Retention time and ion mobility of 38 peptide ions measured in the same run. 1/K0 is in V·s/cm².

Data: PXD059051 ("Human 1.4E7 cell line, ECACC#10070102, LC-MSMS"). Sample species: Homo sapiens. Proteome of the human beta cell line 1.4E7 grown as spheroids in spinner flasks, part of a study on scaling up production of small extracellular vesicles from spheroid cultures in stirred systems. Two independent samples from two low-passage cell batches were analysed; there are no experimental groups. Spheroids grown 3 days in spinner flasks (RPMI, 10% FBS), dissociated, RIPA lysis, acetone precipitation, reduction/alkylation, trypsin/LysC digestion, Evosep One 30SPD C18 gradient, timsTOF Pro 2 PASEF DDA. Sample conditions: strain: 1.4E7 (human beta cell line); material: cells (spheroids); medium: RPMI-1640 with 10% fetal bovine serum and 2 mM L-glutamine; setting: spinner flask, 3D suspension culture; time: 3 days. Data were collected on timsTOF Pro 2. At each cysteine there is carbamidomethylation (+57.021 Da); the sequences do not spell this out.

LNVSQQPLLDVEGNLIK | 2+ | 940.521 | 36.9 min | 1.174
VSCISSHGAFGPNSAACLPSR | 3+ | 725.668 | 20.0 min | 0.881
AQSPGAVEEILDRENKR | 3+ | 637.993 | 21.8 min | 0.872
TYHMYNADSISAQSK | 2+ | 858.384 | 14.3 min | 1.050
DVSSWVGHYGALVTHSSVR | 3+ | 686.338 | 32.3 min | 0.944
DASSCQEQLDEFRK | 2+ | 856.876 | 15.9 min | 1.044
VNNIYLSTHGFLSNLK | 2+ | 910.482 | 32.8 min | 1.208
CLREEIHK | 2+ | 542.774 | 6.0 min | 0.859
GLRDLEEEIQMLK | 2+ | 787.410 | 37.1 min | 1.050
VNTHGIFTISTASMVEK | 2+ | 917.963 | 29.0 min | 1.133
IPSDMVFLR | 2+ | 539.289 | 32.1 min | 0.843
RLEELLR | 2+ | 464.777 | 16.1 min | 0.826
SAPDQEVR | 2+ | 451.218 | 5.6 min | 0.773
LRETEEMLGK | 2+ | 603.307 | 11.6 min | 0.922
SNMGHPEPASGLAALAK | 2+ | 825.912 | 20.8 min | 1.066
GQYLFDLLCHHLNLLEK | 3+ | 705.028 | 40.4 min | 0.924
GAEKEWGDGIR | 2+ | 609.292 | 12.2 min | 0.906
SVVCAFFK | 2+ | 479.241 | 28.8 min | 0.786
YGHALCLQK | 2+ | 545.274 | 10.8 min | 0.873
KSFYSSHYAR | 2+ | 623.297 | 7.4 min | 0.937
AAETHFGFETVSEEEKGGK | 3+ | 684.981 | 17.7 min | 0.934
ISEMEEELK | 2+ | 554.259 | 15.9 min | 0.880
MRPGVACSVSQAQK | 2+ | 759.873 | 8.5 min | 1.004
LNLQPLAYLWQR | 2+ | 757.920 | 41.9 min | 1.033
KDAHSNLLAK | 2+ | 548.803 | 5.9 min | 0.867
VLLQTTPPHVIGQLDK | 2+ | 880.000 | 27.2 min | 1.145
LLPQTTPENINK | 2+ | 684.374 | 16.8 min | 0.949
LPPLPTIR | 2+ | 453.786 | 28.9 min | 0.770
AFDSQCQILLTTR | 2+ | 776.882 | 27.8 min | 1.047
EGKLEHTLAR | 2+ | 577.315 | 6.8 min | 0.892
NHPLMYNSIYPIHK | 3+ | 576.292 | 21.4 min | 0.850
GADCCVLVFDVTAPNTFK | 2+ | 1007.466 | 37.3 min | 1.153
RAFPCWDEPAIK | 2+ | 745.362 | 24.9 min | 0.994
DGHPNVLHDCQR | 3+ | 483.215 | 7.0 min | 0.783
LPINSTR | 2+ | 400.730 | 9.5 min | 0.767
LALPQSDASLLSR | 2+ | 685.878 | 30.0 min | 0.984
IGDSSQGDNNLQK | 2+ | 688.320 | 7.1 min | 0.955
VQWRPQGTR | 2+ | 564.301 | 9.4 min | 0.867